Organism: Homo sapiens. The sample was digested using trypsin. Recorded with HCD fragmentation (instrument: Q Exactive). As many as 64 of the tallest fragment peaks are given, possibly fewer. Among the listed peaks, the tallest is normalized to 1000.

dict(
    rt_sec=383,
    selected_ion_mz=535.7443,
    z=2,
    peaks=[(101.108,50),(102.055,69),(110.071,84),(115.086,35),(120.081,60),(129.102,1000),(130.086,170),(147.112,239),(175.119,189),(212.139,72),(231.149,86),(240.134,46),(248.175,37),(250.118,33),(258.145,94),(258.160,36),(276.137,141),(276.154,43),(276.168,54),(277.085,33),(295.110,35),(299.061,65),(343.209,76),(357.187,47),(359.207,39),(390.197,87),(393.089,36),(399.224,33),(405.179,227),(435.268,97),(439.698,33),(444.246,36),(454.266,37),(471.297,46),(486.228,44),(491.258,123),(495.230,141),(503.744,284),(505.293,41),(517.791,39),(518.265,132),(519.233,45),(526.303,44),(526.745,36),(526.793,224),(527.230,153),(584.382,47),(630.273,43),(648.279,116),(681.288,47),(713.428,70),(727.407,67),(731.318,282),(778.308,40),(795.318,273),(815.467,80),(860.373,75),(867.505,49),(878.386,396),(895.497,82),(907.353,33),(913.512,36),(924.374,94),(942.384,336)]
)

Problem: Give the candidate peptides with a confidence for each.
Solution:
  KFM(ox)EENEK 0.99

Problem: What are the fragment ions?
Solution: y1 147.112; y2 276.154; y3 390.197; y5 648.279; y6 795.318; y7 942.384; b2 276.168; b5 681.288; b7 924.374; y1-H2O 129.102; y1-NH3 130.086; y2-H2O 258.145; y5-H2O 630.273; y6-CH4SO 731.318; y7-CH4SO 878.386; b2-H2O 258.160; b3-CH4SO 359.207; b6-NH3 778.308; b7-CH4SO 860.373; b7-NH3 907.353; a1 101.108; a2 248.175; precursor-CH4SO²⁺ 503.744; precursor-NH3²⁺ 527.230; immonium E 102.055; immonium F 120.081

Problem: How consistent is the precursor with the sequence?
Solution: The error is -0.9 ppm, given a calculated m/z of 535.7448.